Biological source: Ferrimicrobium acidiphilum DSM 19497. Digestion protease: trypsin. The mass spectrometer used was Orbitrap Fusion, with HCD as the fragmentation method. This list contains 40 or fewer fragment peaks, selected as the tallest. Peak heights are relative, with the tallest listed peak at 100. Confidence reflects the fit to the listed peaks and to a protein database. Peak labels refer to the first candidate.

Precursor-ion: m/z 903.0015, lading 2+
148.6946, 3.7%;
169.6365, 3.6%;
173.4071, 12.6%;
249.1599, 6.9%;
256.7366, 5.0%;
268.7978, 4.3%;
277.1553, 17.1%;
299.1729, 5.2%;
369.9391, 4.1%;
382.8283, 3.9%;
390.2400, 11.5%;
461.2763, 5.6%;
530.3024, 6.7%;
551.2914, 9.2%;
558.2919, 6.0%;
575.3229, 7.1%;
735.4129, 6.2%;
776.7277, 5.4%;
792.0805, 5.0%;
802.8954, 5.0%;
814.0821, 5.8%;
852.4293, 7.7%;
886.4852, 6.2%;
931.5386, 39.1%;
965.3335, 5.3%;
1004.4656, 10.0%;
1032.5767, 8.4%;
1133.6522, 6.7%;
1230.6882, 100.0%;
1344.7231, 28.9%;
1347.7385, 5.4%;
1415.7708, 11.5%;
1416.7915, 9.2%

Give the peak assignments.
551.2914 = y4, 735.4129 = y6 +AL, 931.5386 = y8 +PV, 1032.5767 = y9 +T, 1133.6522 = y10 +T, 1230.6882 = y11 +P, 1344.7231 = y12 +N, 1415.7708 = y13 +A, 277.1553 = b2 +LY, 390.2400 = b3 +L, 461.2763 = b4 +A, 575.3229 = b5 +N, 558.2919 = b5-NH3, 249.1599 = a2, 299.1729 = LAN internal

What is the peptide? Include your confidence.
1. LYLANPTTPVALTFQR (99%)

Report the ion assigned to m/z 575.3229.
The peak at m/z 575.3229 is the ion b5, which here means the first 5 residues (LYLAN), charge 1+.